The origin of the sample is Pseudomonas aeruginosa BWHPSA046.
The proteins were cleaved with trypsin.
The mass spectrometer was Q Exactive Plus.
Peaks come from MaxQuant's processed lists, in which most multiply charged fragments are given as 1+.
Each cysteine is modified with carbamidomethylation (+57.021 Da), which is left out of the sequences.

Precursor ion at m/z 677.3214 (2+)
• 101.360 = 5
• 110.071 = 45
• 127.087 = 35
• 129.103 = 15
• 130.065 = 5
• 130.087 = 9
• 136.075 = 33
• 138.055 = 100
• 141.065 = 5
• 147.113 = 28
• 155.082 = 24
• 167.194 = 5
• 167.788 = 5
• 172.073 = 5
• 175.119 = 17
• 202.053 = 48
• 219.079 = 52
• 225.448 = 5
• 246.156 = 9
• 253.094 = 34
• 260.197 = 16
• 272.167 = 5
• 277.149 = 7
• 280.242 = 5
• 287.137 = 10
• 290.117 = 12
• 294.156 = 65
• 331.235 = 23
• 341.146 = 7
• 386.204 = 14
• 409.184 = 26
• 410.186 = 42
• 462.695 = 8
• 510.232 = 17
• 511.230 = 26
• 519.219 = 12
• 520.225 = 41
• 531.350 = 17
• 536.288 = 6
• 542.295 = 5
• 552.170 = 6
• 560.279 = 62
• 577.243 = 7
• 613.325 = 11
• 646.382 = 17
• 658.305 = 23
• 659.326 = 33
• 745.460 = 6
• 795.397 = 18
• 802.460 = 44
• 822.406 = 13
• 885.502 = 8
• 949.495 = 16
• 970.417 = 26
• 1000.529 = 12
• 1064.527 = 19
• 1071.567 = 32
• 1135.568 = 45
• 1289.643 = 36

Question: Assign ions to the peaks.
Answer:
- 147.113: y1+ +K
- 260.197: y2+ +I
- 331.235: y3+ +A
- 531.350: y5+ +SI
- 646.382: y6+ +D
- 802.460: y8+ +GV
- 949.495: y9+ +M(+15.99)
- 1064.527: y10+ +D
- 1135.568: y11+ +A
- 219.079: b2+ +AM(+15.99)
- 290.117: b3+ +A
- 129.103: y1-H2O+
- 130.087: y1-NH3+
- 885.502: y9-CH4SO+
- 1000.529: y10-CH4SO+
- 1071.567: y11-CH4SO+
- 155.082: b2-CH4SO+
- 341.146: b4-CH4SO+

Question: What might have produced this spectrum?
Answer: AM(+15.99)ADM(+15.99)GVDSIAIK
Confidence: confident
Also possible: none in contention

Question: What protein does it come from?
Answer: 2-oxoglutarate carboxylase large subunit (cfiA, A0A072ZGL4), residues 168 to 180 (other genes whose proteins hold it: 3).

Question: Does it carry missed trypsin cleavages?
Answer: Zero.

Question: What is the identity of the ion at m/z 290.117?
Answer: m/z 290.117 is b3+: the first 3 residues (AMA), charge 1+.